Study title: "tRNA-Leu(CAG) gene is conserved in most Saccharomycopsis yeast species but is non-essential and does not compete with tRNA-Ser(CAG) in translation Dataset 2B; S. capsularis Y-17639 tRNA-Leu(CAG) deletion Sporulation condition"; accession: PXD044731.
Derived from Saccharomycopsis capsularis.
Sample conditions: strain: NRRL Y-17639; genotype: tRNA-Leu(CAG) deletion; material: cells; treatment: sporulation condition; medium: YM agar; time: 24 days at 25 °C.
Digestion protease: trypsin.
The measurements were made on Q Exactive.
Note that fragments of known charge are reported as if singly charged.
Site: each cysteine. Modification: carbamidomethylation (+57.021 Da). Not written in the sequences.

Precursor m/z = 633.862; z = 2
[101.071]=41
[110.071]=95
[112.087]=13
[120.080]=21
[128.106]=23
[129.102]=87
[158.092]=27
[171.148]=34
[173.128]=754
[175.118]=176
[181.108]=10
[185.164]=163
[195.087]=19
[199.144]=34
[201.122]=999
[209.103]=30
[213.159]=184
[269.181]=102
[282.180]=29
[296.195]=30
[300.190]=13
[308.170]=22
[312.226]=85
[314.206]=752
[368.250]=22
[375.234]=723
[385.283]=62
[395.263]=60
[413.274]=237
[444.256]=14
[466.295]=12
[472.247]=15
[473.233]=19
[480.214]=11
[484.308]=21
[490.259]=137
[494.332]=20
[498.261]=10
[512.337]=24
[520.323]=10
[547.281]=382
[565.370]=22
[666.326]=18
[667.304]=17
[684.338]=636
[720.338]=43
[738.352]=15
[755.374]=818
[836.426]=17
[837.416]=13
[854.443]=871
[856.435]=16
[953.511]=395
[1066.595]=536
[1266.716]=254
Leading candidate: TVLVVAHGN[+0.9840]SLR - 99%
Formula: C55H95N17O17
Source protein: phosphoglycerate mutase (2,3-diphosphoglycerate-dependent) (DASC09_027150, A0AAV5QM16)
Measured neutral mass: 1265.709 Da
Stretches of unproven order: T1-V2, S10-L11
Ion assignments: 110.07 [Imm-H]; 112.09 [Imm-R-NH3]; 158.09 [y1-NH3]; 171.15 [internal VV-CO]; 173.13 [a2]; 175.12 [y1]; 181.11 [internal AH-CO]; 185.16 [internal VL-CO]; 195.09 [internal HG]; 199.14 [internal VV]; 201.12 [b2]; 209.10 [internal AH]; 213.16 [internal VL]; 296.20 [b3-H2O]; 308.17 [internal VAH]; 312.23 [internal VLV]; 314.21 [b3]; 375.23 [y3]; 395.26 [b4-H2O]; 413.27 [b4]; 472.25 [y4-H2O]; 473.23 [y4-NH3]; 490.26 [y4]; 494.33 [b5-H2O]; 512.34 [b5]; 547.28 [y5]; 565.37 [b6-H2O]; 666.33 [y6-H2O]; 684.34 [y6]; 738.35 [y7-NH3]; 755.37 [y7]; 836.43 [y8-H2O]; 837.42 [y8-NH3]; 854.44 [y8]; 953.51 [y9]; 1066.60 [y10]; 1266.72 [prec]